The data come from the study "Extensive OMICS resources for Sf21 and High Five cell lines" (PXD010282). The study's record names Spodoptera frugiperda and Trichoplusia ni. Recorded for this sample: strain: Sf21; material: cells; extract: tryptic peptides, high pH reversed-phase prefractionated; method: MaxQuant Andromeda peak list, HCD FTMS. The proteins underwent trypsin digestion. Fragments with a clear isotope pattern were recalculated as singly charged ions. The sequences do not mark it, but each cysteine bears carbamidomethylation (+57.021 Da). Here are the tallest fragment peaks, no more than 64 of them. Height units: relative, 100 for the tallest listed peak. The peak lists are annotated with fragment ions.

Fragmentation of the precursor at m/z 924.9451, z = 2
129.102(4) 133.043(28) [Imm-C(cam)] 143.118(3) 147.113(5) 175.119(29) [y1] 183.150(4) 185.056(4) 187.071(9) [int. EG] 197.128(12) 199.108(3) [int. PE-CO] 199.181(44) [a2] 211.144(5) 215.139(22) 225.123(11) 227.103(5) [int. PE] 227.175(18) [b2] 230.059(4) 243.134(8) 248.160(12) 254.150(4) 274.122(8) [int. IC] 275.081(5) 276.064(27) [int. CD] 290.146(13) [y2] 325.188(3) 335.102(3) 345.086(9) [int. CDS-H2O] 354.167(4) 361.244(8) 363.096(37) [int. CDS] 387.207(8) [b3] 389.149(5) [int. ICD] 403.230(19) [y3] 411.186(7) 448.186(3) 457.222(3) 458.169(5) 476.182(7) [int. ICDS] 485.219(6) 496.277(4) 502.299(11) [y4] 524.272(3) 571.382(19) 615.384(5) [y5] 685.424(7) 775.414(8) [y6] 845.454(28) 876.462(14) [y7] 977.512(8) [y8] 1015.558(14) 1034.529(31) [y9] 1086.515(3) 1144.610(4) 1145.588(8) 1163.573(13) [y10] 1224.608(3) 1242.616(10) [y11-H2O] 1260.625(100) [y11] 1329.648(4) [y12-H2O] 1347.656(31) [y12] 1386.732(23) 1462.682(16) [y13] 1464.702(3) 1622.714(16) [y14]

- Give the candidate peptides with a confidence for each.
  IICDSPEGTTCLVIDR (confidence 0.99)

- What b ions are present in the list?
  b2 and b3.

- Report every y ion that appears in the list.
  y1, y2, y3, y4, y5, y6, y7, y8, y9, y10, y11, y12, y13 and y14.